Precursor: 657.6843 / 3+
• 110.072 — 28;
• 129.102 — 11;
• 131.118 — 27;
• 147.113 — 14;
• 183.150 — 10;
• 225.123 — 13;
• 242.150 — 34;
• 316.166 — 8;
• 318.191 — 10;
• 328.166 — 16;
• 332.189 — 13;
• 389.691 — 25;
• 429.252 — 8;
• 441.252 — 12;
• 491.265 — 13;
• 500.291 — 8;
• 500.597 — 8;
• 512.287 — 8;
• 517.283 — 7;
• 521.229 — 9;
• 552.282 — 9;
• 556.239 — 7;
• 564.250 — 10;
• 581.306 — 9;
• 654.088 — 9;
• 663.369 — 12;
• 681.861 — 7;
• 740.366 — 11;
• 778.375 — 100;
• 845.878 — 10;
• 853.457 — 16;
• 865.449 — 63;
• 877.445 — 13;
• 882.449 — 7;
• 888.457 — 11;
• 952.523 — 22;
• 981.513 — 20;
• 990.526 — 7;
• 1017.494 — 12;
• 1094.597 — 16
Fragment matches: y7 at 778.38, y17(2+) at 865.45, b2 at 242.15, y7(2+) at 389.69, b10 at 981.51, b11 at 1094.60, y1 at 147.11, b2-NH3 at 225.12, y8 at 877.45, b10(2+) at 491.27, y1-H2O at 129.10, y5 at 552.28, b9 at 882.45, y9 at 990.53
Rank 1: LQPDRGAGSVLVPEQGGYK
Confidence: high, 90%
Elemental formula: C86H139N25O28
Calculated mass: 1970.0221 Da
Precursor error: +4.5 ppm
Explained intensity: 53%
Backbone bonds with an ion: 7 of 18
Source protein: TNF receptor-associated factor 3 (Traf3, Q60803)
Protein's organism: Mus musculus
Precursor neutral mass: 1970.031 Da

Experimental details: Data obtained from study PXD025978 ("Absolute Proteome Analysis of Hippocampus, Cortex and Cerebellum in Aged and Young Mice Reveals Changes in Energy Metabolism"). The specimen is from Mus musculus. Brain regions lysed in SDS; MED FASP digestion with LysC then trypsin without cysteine alkylation; LC-MS/MS on Q Exactive HF; MaxQuant analysis with total protein approach quantification. Experimental condition: strain: C57BL/10J; extract: SDS lysate, MED FASP LysC and trypsin digest. The protease here was trypsin. MS/MS on Q Exactive HF, fragmentation by HCD.